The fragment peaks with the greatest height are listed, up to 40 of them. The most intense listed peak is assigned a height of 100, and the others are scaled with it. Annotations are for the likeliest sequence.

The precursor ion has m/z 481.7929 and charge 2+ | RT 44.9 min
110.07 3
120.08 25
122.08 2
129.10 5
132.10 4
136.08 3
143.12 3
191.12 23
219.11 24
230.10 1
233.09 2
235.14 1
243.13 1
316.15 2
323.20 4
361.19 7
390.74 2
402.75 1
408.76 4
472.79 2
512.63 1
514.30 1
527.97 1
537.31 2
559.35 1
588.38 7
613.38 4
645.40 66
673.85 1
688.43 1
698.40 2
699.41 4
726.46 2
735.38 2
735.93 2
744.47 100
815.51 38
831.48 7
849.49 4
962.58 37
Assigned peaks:
y1 +L: 132.10
y5: 588.38
y6 +G: 645.40
y6++: 323.20
y7 +V: 744.47
y8 +A: 815.51
b2 +FA: 219.11
b8: 831.48
y7-H2O: 726.46
a2: 191.12
prec-H2O++: 472.79
prec: 962.58
imm F: 120.08
Likeliest peptide: FAVGTRKAL
Match confidence: near certain, 99%
Elemental formula: C44H75N13O11
Monoisotopic mass: 961.5709 Da
Mass error: +0.4 ppm
Share of listed intensity explained: 84%
Bonds covered: 5 of 8
From protein: PAT complex subunit CCDC47 (CCDC47, Q96A33)
Location: 261-269
Taxon: Homo sapiens
Precursor neutral mass: 961.571 Da

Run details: The sample analysed here came from Homo sapiens. Conditions of this sample: strain: CD4.221 HLA-C*03:03 transfectant; material: B cell line cells; treatment: HIV-1 NL4-3 infection; extract: HLA class I-bound peptides (W6/32 immunoprecipitation). Was there a digestion step? No, the peptides were measured without protease treatment. The peptides were measured on Orbitrap Fusion Lumos.